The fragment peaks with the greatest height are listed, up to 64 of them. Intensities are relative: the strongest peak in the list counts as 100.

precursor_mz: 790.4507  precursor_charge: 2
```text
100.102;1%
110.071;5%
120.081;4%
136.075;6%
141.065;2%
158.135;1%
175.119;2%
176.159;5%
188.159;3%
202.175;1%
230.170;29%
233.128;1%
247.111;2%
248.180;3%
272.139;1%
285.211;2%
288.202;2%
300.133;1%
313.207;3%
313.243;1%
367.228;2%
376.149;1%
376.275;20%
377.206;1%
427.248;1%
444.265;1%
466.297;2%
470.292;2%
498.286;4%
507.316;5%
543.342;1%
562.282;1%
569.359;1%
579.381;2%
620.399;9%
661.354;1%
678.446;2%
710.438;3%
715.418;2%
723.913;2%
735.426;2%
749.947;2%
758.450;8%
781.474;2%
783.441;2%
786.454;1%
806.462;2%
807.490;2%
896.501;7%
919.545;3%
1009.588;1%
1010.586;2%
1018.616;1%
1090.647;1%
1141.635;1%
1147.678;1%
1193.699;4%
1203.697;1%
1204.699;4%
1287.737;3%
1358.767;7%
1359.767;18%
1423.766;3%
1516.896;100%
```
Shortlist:
#1 [TMT6plex]-M[Oxidation]GGAVLADIMK[TMT6plex]	fairly confident
Calculated monoisotopic mass: 1578.8879 Da
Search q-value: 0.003
Protein's organism: Nematostella vectensis
Neutral mass: 1578.887 Da
Order not shown by the fragments: G2-A4
Peaks accounted for:
```text
100.102;1% "?"
110.071;5% "?"
120.081;4% "?"
136.075;6% "?"
141.065;2% "?"
158.135;1% "?"
175.119;2% "?"
176.159;5% "?"
188.159;3% "?"
202.175;1% "?"
230.170;29% "whole tag"
233.128;1% "?"
247.111;2% "?"
248.180;3% "?"
272.139;1% "?"
285.211;2% "?"
288.202;2% "?"
300.133;1% "?"
313.207;3% "?"
313.243;1% "?"
367.228;2% "?"
376.149;1% "?"
376.275;20% "y(1)"
377.206;1% "b(1)"
427.248;1% "b(3)-CH4SO"
444.265;1% "?"
466.297;2% "?"
470.292;2% "?"
498.286;4% "b(4)-CH4SO"
507.316;5% "y(2)"
543.342;1% "?"
562.282;1% "b(4)"
569.359;1% "?"
579.381;2% "?"
620.399;9% "y(3)"
661.354;1% "b(5)"
678.446;2% "?"
710.438;3% "b(6)-CH4SO"
715.418;2% "?"
723.913;2% "?"
735.426;2% "y(4)"
749.947;2% "?"
758.450;8% "parent-CH4SO++"
781.474;2% "b(7)-CH4SO"
783.441;2% "?"
786.454;1% "?"
806.462;2% "y(5)"
807.490;2% "?"
896.501;7% "b(8)-CH4SO"
919.545;3% "y(6)"
1009.588;1% "b(9)-CH4SO"
1010.586;2% "?"
1018.616;1% "y(7)"
1090.647;1% "?"
1141.635;1% "?"
1147.678;1% "?"
1193.699;4% "?"
1203.697;1% "y(10)"
1204.699;4% "?"
1287.737;3% "?"
1358.767;7% "?"
1359.767;18% "?"
1423.766;3% "?"
1516.896;100% "?"
```

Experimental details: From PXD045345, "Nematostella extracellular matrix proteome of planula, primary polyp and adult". The biological material was derived from Nematostella vectensis. Proteins were subjected to digestion with trypsin. MS instrument: Q Exactive.